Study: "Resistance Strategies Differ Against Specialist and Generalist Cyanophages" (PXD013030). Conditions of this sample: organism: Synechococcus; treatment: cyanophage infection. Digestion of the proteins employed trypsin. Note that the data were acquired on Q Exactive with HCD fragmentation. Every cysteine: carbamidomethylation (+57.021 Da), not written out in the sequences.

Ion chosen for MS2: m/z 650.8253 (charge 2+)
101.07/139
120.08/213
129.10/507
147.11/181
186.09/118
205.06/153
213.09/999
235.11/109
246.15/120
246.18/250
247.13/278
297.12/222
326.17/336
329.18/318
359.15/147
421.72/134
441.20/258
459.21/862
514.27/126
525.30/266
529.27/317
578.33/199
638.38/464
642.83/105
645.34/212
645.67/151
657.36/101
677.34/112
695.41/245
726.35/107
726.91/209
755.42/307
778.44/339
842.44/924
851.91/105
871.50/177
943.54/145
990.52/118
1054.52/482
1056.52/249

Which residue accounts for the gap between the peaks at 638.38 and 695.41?
Gap: 57.03 | Match: glycine (G) | Residue mass: 57.02

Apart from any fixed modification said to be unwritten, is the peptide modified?
Yes. To be listed: oxidation on M8.

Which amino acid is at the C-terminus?
It is aspartate (D).

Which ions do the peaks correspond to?
842.44 b8, 459.21 y4, 1054.52 b10, 638.38 b6, 778.44 b8-CH4SO, 326.17 int(EPV), 329.18 b3, 247.13 y2, 525.30 b5, 441.20 y4-H2O, 695.41 b7, 421.72 b8^2, 514.27 int(PVLGM(ox)), 990.52 b10-CH4SO

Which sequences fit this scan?
KAEPVLGM(ox)PDLD (0.99)